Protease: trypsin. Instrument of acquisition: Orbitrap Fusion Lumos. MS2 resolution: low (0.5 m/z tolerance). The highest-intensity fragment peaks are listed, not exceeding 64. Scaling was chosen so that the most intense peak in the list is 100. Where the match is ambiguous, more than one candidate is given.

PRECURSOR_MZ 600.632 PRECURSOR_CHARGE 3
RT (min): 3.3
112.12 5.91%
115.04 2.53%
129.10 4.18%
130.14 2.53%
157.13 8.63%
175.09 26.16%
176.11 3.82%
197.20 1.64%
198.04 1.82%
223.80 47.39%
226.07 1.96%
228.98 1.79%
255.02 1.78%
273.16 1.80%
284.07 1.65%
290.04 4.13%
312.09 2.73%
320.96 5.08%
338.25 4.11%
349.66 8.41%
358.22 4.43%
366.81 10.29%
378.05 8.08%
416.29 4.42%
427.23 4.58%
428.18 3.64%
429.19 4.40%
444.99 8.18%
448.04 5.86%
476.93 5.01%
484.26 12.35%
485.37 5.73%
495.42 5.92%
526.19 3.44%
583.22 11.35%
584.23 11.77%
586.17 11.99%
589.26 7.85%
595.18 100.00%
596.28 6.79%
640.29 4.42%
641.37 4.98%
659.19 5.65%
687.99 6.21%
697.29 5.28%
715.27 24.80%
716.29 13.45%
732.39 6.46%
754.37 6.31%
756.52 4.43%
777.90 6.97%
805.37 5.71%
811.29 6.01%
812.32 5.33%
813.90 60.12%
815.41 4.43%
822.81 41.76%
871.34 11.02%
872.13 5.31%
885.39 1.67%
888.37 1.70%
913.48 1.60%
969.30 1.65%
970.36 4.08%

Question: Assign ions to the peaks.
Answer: 129.10 a1 | 157.13 y1-H2O | 175.09 y1 | 223.80 y3^2 | 290.04 y2 | 338.25 y6^2 | 349.66 y11^3 or b9^2 | 366.81 y7^2 | 378.05 b10^2 | 416.29 y8^2 | 427.23 b5 | 429.19 y3-NH3 | 444.99 y9^2 | 484.26 b6 | 495.42 y10^2 | 583.22 b7 | 640.29 b8 | 697.29 b9 | 715.27 y7-NH3 | 716.29 y7-NH3 13C | 732.39 y7 | 754.37 b10 | 811.29 b11 | 822.81 y20^2 | 871.34 y9-NH3 | 888.37 y9

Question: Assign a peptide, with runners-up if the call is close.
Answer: RGGGVGVGGGGTGVGGGDRDR [99%]

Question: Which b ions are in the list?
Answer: b5, b6, b7, b8, b9, b10 and b11.